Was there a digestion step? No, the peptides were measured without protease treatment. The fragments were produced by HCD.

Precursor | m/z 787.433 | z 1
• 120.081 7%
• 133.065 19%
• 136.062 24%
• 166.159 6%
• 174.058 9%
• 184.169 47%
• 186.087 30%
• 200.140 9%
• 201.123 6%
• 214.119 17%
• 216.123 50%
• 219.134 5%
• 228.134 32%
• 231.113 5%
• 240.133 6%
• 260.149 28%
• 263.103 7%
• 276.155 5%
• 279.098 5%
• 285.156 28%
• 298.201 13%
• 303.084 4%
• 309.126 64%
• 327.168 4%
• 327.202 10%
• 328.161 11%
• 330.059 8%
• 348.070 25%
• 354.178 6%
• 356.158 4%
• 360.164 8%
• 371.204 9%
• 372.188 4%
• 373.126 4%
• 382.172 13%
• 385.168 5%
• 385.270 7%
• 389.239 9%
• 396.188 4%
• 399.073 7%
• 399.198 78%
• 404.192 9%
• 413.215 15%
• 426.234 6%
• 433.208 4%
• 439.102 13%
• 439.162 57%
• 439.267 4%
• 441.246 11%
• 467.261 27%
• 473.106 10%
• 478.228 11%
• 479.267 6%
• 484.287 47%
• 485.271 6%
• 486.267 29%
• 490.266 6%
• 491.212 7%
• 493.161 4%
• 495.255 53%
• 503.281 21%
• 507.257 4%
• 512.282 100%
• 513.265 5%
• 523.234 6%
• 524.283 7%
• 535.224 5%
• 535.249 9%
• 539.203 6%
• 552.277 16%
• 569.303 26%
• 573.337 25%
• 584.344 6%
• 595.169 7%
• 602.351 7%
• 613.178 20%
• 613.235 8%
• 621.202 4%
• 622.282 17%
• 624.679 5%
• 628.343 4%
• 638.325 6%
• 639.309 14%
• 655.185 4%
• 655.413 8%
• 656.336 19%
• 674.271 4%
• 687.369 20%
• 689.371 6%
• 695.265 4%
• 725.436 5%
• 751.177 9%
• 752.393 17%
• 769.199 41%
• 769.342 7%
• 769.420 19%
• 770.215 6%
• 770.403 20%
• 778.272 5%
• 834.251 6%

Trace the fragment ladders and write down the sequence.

Precursor record: m/z 787.433 | charge 1+ | neutral mass 786.426 Da.

y series, read from the C-terminus, beginning at water plus a proton (19.018):
y2 219.134: +200.116 = tentatively L/I + S, or T + V, order unknown
y3 276.155: +57.021 = G
y4 389.239: +113.084 = L/I
y5 503.281: +114.042 = N
y6 602.351: +99.070 = V
Final y -> MH+: 185.08 = tentatively A + N, or G + Q, order unknown

b ions, from the N-terminus, starting at a proton (1.007):
b2 186.087: +185.080 = tentatively A + N, or G + Q, order unknown
b3 285.156: +99.069 = V
b4 399.198: +114.042 = N
b5 512.282: +113.084 = L/I
b6 569.303: +57.021 = G
b7 656.336: +87.033 = S
Beyond the last b ion, up to the whole peptide (MH+, less water): 113.09 = L/I

Reading, N- to C-terminus: (185.080 Da)VNLGSL (unresolved stretches are given as masses). L = Leu or Ile.

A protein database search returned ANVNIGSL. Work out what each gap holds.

AN weighs 185.080, for the gap of 185.080.
Calculated mass 786.424 Da; observed 786.426 Da.

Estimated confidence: 99%
Peak annotations:
b2: 186.087
y2-H2O: 201.123
y2: 219.134
y3: 276.155
b3: 285.156
int. VNI: 327.202
int. NVN: 328.161
a4: 371.204
int. NIGS: 372.188
b4-NH3: 382.172
y4: 389.239
b4: 399.198
int. NVNI: 441.246
a5: 484.287
y5-H2O: 485.271
b5-NH3: 495.255
y5: 503.281
b5: 512.282
b6-NH3: 552.277
b6: 569.303
y6-H2O: 584.344
y6: 602.351
a7: 628.343
b7-H2O: 638.325
b7-NH3: 639.309
b7: 656.336
parent-H2O: 769.420
parent-NH3: 770.403